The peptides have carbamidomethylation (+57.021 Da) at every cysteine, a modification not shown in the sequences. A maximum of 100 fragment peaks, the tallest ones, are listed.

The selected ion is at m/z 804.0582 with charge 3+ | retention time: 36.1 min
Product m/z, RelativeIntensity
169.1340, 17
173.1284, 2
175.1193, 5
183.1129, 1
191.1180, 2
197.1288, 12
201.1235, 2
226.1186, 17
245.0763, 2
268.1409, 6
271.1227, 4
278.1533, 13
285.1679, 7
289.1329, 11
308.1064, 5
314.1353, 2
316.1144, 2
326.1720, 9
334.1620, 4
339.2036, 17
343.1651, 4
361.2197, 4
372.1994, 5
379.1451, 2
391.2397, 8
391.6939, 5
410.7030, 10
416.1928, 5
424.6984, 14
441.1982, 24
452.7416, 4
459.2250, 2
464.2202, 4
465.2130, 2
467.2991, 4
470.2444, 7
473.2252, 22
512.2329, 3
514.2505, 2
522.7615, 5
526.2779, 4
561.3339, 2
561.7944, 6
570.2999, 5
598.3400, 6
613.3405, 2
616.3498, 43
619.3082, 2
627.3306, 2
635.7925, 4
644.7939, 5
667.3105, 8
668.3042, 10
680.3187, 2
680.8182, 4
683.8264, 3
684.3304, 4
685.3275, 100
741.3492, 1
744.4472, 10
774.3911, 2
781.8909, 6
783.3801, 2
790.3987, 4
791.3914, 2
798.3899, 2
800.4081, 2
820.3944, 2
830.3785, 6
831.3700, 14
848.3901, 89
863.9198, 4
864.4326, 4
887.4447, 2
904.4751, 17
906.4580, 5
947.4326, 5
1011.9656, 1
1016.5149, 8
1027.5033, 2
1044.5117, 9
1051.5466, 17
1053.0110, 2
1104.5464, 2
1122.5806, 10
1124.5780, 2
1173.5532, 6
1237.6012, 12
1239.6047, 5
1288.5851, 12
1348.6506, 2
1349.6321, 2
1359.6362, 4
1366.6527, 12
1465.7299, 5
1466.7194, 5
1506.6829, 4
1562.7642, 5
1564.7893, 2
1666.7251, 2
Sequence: QRSPTDYPVEDAFCKPQLMK
Confidence in the match: 0.99
PTMs: only the fixed ones; Calculated mass: 2409.1457 Da; Mass error: +2.9 ppm; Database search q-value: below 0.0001; Source protein: Retinoic acid-induced protein 3 (Gprc5a, Q8BHL4); Location: 273-292; Protein's organism: Mus musculus
What each peak is:
685.3275 → b6
848.3901 → b7
616.3498 → y5
441.1982 → int. PVED
473.2252 → b8^2+
226.1186 → int. PQ
169.1340 → int. PV-CO
1051.5466 → y8
339.2036 → int. PQL
904.4751 → y7
424.6984 → b7^2+
831.3700 → b7-NH3
278.1533 → y2
1237.6012 → y10
197.1288 → int. PV
1288.5851 → b11
1366.6527 → y11
289.1329 → int. CK
668.3042 → b6-NH3
744.4472 → y6
1122.5806 → y9
326.1720 → int. PVE
1044.5117 → b9
1016.5149 → a9
391.2397 → y3
667.3105 → b6-H2O
470.2444 → int. PQLM
285.1679 → b2
561.7944 → y9^2+
268.1409 → b2-NH3
830.3785 → b7-H2O
1173.5532 → b10
781.8909 → y13^2+
522.7615 → b9^2+
308.1064 → int. FC
570.2999 → b5
372.1994 → b3
644.7939 → b11^2+
1465.7299 → y12
1562.7642 → y13
334.1620 → b6-H2O^2+
635.7925 → b11-H2O^2+
343.1651 → b6^2+
452.7416 → y7^2+
684.3304 → y11^2+ iso1
464.2202 → b8-H2O^2+
526.2779 → y8^2+
467.2991 → int. KPQL
1506.6829 → b13
512.2329 → int. PVEDA
683.8264 → y11^2+
245.0763 → int. ED
619.3082 → y10^2+
820.3944 → a7
798.3899 → parent-NH3^3+
514.2505 → b9-NH3^2+
379.1451 → int. AFC
316.1144 → int. EDA
1348.6506 → y11-H2O
1666.7251 → b14
887.4447 → y7-NH3
1349.6321 → y11-NH3
680.3187 → b12^2+
314.1353 → int. PTD

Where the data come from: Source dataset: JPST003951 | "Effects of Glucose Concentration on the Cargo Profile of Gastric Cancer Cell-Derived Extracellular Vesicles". This sample is of Mus musculus origin. The study asks how glucose availability shapes the cargo of extracellular vesicles released by gastric cancer cells. GAN-KP mouse gastric cancer cells were cultured in normal glucose, high glucose or long-term high glucose (a model of chronic diabetes), and EVs from the conditioned media were profiled by proteomics and transcriptomics. Sample conditions: strain: GAN-KP gastric cancer cells; material: extracellular vesicles from conditioned medium. The enzyme used for digestion was trypsin. Mass spectrometer: Q Exactive.